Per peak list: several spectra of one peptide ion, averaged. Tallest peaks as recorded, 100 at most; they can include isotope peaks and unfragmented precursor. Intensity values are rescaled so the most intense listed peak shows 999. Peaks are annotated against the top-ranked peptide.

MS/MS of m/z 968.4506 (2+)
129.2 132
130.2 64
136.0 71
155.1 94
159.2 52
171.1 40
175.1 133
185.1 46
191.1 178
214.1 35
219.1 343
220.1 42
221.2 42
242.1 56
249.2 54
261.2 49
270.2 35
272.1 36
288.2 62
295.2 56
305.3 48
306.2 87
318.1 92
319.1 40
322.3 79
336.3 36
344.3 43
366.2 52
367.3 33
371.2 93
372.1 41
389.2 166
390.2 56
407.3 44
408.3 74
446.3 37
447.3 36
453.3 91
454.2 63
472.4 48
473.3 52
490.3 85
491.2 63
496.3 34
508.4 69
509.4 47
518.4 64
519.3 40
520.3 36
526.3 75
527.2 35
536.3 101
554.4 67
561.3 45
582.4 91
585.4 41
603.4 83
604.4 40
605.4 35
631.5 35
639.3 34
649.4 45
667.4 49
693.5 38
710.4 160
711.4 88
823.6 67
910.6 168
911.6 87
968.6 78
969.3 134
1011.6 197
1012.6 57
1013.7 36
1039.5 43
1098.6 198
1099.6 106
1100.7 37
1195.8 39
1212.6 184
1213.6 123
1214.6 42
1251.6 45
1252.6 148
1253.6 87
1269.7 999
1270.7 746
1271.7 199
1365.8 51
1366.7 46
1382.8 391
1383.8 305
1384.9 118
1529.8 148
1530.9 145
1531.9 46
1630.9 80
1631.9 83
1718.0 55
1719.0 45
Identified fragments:
175.1  y1 +R
322.3  y2 +F
453.3  y3 +M
582.4  y4 +E
710.4  y5 +Q
823.6  y6 +I
910.6  y7 +S
1011.6  y8 +T
1098.6  y9 +S
1212.6  y10 +N
1269.7  y11 +G
1382.8  y12 +I
1529.8  y13 +F
1630.9  y14 +T
1718.0  y15 +S
219.1  b2 +MS
306.2  b3 +S
407.3  b4 +T
554.4  b5 +F
667.4  b6 +I
305.3  y2-NH3
693.5  y5-NH3
1251.6  y11-H2O
1252.6  y11-NH3
1365.8  y12-NH3
288.2  b3-H2O
389.2  b4-H2O
536.3  b5-H2O
649.4  b6-H2O
191.1  a2
526.3  a5
639.3  a6
711.4  y5 13C
911.6  y7 13C
1012.6  y8 13C
1099.6  y9 13C
1213.6  y10 13C
1253.6  y11-NH3 13C
1270.7  y11 13C
1366.7  y12-NH3 13C
1383.8  y12 13C
1530.9  y13 13C
1631.9  y14 13C
1719.0  y15 13C
Hits:
1. MSSTFIGNSTSIQEMFR (leaning, 65%)
2. M[+15.9949]ASTFIGNSTSIQEMFR (doubtful, 35%)

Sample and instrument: Material from Zea mays was analysed. The fragments were produced by HCD. Fragments were measured at unit resolution, so match them within 0.5 m/z.